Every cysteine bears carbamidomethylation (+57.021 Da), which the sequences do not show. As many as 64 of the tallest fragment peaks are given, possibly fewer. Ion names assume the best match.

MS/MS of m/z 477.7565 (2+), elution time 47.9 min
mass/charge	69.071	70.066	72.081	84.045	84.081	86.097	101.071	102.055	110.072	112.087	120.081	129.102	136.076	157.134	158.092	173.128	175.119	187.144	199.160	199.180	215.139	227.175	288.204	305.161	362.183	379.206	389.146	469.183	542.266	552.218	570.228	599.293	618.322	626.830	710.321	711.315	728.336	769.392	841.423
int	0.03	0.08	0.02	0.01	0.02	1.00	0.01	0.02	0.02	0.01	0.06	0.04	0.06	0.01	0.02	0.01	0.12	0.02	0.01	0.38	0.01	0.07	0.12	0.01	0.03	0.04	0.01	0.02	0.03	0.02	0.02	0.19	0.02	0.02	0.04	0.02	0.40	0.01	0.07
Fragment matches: y1 at 175.119; y3 at 379.206; y4 at 542.266; y5 at 599.293; y6 at 728.336; y7 at 841.423; b2 at 227.175; y1-NH3 at 158.092; y2-NH3 at 305.161; y3-NH3 at 362.183; y6-H2O at 710.321; y6-NH3 at 711.315; a2 at 199.180; imm(E-H2O) at 84.045; imm(L/I) at 86.097; imm(E) at 102.055; imm(R-NH3) at 112.087; imm(F) at 120.081; imm(Y) at 136.076
Leading candidate: IIEGYGFR (prob. 0.99)
Elemental formula: C45H67N11O12
Cleavages seen: 6 of 7

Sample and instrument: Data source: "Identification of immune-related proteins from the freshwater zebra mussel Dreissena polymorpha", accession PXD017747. Sample origin: Dreissena polymorpha. Proteolysis: trypsin. The mass spectrometer used for acquisition was Q Exactive HF.